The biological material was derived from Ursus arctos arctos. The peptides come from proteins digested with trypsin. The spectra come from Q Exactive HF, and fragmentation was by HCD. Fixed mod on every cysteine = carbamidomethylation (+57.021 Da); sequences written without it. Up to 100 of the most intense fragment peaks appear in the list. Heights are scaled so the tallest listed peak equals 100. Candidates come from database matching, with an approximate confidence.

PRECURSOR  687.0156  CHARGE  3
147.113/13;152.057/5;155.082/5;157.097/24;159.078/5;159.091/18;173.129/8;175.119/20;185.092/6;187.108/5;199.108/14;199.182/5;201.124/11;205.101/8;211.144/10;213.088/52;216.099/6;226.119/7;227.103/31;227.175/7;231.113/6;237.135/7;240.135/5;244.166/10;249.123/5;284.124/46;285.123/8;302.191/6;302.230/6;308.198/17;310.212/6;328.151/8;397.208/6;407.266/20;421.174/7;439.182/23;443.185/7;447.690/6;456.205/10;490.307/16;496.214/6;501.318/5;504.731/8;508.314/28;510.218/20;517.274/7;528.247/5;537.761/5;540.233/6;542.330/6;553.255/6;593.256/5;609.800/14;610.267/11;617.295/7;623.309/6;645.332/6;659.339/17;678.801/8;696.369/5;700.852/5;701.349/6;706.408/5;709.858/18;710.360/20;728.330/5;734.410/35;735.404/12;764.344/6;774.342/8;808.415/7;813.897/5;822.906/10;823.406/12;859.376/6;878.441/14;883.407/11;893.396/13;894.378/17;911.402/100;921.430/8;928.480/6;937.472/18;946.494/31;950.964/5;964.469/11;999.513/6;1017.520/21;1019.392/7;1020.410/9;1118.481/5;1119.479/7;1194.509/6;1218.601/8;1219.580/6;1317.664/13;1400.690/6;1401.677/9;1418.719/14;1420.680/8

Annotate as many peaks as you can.
284.124 int(PDA); 308.198 int(PPL); 310.212 int(PLV); 328.151 int(TPE); 397.208 y4-H2O; 407.266 int(PPLV); 439.182 int(PEPD); 447.690 b8-NH3^2+; 456.205 b8^2+; 496.214 b4; 504.731 b9^2+; 508.314 int(PPLVT); 510.218 int(PEPDA); 553.255 b10^2+; 609.800 b11^2+; 610.267 b5; 623.309 y6-H2O; 659.339 b12^2+; 700.852 b13-H2O^2+; 701.349 b13-NH3^2+; 709.858 b13^2+; 710.360 b13^2+ isotope; 764.344 b7; 813.897 b15-H2O^2+; 822.906 b15^2+; 823.406 y8-H2O; 883.407 a8; 893.396 b8-H2O; 894.378 b8-NH3; 911.402 b8; 964.469 b18^2+; 1218.601 b11; 1317.664 b12; 1400.690 b13-H2O; 1401.677 b13-NH3; 1418.719 b13

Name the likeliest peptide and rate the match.
HKDDNPGFPPLVTPEPDAL 90%